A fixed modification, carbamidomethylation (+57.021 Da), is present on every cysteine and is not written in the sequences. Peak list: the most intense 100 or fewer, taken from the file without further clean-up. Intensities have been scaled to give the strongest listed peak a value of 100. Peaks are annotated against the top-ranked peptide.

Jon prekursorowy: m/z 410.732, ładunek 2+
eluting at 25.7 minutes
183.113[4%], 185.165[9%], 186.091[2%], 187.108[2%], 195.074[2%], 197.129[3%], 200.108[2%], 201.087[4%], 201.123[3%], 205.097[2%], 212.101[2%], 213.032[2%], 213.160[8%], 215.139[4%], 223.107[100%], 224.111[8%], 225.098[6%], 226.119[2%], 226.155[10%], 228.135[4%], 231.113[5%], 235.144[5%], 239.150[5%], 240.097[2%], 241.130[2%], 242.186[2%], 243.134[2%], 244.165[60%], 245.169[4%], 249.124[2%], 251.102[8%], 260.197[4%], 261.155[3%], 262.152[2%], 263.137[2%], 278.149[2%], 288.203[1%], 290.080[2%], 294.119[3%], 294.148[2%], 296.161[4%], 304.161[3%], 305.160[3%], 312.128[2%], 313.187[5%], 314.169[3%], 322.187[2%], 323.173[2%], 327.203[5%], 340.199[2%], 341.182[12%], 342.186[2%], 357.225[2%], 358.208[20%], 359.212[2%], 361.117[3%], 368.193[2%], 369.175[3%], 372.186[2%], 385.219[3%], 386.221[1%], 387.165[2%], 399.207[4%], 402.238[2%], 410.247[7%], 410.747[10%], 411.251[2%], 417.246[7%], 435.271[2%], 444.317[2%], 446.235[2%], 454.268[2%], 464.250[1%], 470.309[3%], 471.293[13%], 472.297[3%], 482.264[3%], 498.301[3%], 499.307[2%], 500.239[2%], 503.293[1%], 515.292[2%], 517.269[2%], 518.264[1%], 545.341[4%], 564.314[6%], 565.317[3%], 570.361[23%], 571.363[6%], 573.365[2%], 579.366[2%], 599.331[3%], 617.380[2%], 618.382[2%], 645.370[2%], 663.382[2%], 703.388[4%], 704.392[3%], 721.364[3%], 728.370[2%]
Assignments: 244.17 y2, 358.21 y3, 471.29 y4, 570.36 y5, 251.10 b2, 226.16 y2-H2O, 340.20 y3-H2O, 341.18 y3-NH3, 454.27 y4-NH3, 223.11 a2, 185.17 internal VI-CO, 212.10 internal NP, 213.16 internal VI, 228.14 internal IN, 235.14 internal YV-CO, 263.14 internal YV, 327.20 internal VIN, 224.11 a2 13C, 245.17 y2 13C, 342.19 y3-NH3 13C, 359.21 y3 13C, 472.30 y4 13C, 571.36 y5 13C
Suggested sequence: SYVINPK (prob. 95%)
Mods: none
Monoisotopic mass: 819.4491 Da
Matched intensity: 59%
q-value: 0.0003
Protein match: Dynein heavy chain (LMXM_33_3880, E9B5I1)
Protein's organism: Leishmania mexicana
Precursor neutral mass: 819.449 Da
Stretches of unproven order: S1-Y2, P6-K7

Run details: The material is from Leishmania mexicana MHOM/GT/2001/U1103. Peptides were generated by digestion with trypsin. Recorded with HCD fragmentation (instrument: Q Exactive).